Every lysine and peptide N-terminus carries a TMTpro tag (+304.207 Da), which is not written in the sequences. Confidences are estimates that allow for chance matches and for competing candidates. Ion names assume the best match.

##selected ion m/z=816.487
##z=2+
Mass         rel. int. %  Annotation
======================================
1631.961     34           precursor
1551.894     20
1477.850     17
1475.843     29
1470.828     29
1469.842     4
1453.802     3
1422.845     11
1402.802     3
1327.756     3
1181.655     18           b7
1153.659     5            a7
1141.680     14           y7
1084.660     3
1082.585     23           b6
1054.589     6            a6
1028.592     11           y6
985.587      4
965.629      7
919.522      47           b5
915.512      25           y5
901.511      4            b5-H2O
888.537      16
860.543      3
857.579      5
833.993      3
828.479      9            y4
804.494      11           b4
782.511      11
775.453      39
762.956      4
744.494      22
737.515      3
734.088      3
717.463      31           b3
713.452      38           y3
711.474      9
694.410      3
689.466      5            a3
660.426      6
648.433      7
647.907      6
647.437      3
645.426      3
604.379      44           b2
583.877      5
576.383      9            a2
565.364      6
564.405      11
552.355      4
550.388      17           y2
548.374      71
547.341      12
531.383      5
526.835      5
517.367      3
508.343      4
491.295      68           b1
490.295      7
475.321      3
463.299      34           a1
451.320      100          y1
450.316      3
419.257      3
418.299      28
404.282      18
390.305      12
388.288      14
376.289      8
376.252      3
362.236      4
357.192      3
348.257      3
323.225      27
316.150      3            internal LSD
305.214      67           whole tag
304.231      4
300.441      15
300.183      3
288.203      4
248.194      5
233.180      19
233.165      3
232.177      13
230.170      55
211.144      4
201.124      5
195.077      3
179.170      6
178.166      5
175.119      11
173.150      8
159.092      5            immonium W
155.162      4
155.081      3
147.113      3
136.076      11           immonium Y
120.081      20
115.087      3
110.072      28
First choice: WLLSDYVK, probability 99%
Modifications: only the fixed ones | Chemical formula: C66[13C]14H124N12[15N]4O19 | Theoretical neutral mass: 1630.9580 Da | Matched intensity: 45% | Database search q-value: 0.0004 | Organism: Homo sapiens

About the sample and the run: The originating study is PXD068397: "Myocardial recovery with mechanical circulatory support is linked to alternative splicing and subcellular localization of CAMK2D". Source species: Homo sapiens. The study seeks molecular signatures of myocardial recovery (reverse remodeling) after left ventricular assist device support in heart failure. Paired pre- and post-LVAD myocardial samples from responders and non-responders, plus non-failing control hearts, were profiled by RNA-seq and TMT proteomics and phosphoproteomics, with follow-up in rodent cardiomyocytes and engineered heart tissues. Digestion enzyme: trypsin. Analysis was carried out on Q Exactive HF-X. Where isotope peaks gave a fragment's charge, it was converted to its singly charged m/z.